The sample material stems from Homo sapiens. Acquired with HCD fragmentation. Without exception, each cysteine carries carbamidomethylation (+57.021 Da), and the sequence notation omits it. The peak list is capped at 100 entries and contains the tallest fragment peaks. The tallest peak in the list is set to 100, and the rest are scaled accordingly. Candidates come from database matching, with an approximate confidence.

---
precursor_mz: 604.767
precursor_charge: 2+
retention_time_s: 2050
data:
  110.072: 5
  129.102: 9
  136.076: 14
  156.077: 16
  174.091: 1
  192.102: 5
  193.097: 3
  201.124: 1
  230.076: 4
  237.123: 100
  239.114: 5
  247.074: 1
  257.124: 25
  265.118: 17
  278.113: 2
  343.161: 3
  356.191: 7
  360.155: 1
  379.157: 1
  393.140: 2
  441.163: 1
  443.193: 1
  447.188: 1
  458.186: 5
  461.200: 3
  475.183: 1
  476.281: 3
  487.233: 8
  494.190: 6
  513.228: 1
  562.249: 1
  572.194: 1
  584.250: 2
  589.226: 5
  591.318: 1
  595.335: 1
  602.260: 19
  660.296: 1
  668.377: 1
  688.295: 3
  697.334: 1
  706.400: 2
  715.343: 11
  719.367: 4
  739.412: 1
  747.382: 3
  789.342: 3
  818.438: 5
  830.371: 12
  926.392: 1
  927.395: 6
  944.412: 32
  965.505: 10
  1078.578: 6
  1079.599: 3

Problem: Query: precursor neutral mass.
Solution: A neutral mass of 1207.519 Da follows from (m/z − 1.00728) × 2.

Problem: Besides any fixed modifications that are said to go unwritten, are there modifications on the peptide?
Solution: Nope.

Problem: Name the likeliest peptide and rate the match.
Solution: TYNDIDMVTH, high

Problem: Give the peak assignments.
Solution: y1 +H 156.077; y2 +T 257.124; y3 +V 356.191; y4 +M 487.233; y5 +D 602.260; y6 +I 715.343; y7 +D 830.371; y8 +N 944.412; b2 +TY 265.118; b3 +N 379.157; b4 +D 494.190; y2-H2O 239.114; y5-H2O 584.250; y6-H2O 697.334; y8-NH3 927.395; a2 237.123; VT internal 201.124; ND internal 230.076; DM internal 247.074; YN internal 278.113; NDI internal 343.161; IDM internal 360.155; YND internal 393.140; DMVT internal 447.188; NDID internal 458.186; DIDM internal 475.183; Imm-H 110.072; Imm-Y 136.076

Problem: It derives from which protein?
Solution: Trafficking kinesin-binding protein 2 (TRAK2, O60296), residues 108 to 117.